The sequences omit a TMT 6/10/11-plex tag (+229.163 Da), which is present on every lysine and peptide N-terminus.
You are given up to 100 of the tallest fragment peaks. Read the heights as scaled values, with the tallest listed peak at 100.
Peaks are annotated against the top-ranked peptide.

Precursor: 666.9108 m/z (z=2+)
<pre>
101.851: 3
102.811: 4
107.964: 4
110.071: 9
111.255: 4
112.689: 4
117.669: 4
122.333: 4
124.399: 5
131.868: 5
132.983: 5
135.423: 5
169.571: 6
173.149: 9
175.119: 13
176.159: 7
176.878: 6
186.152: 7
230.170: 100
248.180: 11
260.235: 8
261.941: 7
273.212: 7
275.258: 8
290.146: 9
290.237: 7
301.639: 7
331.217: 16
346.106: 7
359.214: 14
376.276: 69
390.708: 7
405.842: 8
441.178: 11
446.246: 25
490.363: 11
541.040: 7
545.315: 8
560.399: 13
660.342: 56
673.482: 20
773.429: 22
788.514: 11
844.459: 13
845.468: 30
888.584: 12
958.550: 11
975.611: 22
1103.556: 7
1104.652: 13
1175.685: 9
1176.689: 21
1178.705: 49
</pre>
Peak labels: {"intact tag": 230.170, "a1": 331.217, "b1": 359.214, "y1": 376.276, "b2": 446.246, "b3": 545.315, "y3": 560.399, "b4": 660.342, "y4": 673.482, "b5": 773.429, "y5": 788.514, "b6": 844.459}
Best hit: ESVDLALK - high, 99%
Modified residues: only the fixed ones | Monoisotopic mass: 1331.8066 Da | Precursor error: +0.3 ppm | Intensity explained: 48% | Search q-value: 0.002

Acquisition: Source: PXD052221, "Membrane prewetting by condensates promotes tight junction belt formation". Taxonomy: Canis lupus familiaris. Sample conditions: strain: MDCK-II. Digested with trypsin. The mass spectrometer was Orbitrap Fusion Lumos.